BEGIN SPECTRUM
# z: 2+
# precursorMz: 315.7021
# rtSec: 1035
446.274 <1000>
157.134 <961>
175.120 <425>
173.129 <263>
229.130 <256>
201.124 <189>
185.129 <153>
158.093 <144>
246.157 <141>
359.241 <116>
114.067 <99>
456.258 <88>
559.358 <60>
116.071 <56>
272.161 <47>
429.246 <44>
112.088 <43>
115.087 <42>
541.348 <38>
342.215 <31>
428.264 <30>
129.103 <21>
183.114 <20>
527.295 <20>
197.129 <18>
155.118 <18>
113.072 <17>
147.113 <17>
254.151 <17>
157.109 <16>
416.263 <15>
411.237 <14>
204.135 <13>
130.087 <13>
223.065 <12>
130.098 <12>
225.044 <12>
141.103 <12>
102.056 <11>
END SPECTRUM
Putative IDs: no peptide assigned
Measured neutral mass: 629.390 Da

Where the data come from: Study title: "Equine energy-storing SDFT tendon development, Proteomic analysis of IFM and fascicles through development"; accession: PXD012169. Biological source: Equus caballus. Experimental condition: material: superficial digital flexor tendon interfascicular matrix. The sample was digested using trypsin. Instrument | Q Exactive.